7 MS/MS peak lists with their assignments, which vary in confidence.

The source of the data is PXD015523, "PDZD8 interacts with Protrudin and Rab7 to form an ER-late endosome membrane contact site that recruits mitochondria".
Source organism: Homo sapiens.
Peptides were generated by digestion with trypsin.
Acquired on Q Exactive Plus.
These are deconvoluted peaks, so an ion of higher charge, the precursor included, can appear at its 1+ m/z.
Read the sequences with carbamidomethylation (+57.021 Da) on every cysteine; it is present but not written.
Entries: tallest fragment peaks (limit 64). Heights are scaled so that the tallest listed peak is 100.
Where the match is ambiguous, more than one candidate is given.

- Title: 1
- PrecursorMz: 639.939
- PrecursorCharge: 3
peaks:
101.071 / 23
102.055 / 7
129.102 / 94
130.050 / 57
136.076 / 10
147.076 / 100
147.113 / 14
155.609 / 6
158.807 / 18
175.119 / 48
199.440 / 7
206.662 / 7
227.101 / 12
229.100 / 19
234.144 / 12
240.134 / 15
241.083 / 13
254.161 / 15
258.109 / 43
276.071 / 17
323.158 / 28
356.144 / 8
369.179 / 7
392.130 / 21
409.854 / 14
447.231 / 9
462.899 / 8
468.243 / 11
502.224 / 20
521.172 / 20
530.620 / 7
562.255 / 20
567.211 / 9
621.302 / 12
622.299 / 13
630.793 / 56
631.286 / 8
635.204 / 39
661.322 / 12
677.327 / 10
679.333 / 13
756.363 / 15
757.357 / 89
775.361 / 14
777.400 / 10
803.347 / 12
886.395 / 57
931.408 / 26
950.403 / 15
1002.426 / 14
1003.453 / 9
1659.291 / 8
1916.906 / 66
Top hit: not identified
Observed mass: 1916.795 Da

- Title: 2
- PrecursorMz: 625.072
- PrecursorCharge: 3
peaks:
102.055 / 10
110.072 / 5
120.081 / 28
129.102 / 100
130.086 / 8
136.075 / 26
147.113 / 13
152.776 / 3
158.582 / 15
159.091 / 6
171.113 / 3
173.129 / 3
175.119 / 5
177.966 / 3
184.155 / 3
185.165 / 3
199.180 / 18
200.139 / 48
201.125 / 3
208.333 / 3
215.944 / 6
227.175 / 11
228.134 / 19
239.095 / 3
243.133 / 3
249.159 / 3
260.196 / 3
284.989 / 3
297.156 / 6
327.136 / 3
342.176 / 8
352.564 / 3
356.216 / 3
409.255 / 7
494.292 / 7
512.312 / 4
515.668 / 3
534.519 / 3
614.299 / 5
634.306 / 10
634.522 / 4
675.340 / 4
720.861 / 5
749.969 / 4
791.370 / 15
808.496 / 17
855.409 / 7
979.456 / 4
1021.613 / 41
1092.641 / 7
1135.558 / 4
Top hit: unidentified
Observed mass: 1872.194 Da

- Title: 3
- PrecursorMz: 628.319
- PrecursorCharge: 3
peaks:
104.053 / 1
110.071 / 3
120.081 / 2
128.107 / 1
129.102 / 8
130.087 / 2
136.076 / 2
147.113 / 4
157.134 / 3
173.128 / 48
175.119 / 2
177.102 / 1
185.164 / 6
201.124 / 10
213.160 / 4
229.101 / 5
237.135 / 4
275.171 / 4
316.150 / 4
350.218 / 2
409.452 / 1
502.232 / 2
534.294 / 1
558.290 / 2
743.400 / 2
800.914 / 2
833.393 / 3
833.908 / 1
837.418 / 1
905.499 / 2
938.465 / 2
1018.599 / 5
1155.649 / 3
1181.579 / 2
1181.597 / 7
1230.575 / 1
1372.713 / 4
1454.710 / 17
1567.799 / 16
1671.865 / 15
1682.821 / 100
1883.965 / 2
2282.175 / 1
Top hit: not identified
Observed mass: 1881.935 Da

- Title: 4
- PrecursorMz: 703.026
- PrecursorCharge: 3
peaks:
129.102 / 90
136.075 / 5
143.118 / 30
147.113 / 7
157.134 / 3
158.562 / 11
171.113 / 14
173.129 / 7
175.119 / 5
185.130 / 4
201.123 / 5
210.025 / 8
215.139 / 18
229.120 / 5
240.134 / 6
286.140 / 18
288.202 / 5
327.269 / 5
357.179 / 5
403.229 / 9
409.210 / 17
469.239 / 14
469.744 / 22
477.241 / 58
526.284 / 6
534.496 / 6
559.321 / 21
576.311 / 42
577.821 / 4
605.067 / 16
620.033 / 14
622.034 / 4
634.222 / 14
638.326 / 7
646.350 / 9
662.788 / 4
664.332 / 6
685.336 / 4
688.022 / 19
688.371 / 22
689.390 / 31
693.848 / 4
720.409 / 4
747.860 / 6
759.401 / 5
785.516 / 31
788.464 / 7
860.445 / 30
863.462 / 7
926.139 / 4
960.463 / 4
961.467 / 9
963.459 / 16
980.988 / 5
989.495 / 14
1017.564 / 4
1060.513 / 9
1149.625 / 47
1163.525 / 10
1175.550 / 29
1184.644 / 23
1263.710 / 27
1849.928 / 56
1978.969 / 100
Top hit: no confident match
Observed mass: 2106.056 Da

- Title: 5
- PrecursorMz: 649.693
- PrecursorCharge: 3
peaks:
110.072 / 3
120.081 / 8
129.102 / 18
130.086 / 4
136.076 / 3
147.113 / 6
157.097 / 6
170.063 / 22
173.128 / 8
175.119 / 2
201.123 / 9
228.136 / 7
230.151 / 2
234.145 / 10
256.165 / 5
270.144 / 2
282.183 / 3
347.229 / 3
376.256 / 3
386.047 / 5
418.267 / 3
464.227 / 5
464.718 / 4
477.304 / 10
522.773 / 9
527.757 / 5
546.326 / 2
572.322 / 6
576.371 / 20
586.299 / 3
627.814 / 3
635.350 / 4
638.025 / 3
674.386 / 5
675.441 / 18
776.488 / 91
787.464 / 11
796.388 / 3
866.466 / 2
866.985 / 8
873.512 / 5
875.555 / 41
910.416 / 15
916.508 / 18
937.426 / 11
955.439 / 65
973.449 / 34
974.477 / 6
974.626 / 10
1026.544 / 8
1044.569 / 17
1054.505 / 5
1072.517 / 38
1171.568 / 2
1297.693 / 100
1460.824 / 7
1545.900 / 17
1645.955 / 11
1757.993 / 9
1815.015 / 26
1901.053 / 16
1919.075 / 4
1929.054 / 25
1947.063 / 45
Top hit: unidentified
Observed mass: 1946.057 Da

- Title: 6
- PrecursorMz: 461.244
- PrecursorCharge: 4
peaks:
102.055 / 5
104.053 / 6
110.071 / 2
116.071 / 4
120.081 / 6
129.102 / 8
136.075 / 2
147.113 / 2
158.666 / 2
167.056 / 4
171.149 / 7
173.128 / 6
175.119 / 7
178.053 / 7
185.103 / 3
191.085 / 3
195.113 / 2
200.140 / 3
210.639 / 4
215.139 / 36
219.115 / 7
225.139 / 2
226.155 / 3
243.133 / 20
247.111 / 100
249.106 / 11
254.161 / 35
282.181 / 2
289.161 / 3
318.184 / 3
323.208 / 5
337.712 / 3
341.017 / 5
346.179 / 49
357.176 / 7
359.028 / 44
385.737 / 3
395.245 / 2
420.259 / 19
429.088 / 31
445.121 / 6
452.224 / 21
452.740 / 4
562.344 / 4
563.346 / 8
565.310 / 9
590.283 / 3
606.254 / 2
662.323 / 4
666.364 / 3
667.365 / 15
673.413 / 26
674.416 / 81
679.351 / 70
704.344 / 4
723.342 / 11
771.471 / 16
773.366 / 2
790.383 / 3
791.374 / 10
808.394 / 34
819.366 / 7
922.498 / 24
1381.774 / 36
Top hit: unknown
Observed mass: 1840.947 Da

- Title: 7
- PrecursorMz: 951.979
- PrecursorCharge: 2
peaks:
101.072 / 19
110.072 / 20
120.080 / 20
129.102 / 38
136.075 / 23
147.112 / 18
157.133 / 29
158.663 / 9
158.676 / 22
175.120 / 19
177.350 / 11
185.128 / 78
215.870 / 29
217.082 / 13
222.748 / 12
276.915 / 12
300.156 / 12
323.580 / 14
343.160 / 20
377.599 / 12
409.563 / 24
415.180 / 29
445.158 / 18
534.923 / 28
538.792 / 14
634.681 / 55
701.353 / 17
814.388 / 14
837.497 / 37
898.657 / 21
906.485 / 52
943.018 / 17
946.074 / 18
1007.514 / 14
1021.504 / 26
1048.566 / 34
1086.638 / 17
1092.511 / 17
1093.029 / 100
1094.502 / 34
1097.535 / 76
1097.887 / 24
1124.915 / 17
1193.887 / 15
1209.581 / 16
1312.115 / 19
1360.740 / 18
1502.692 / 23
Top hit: unassigned
Observed mass: 1901.943 Da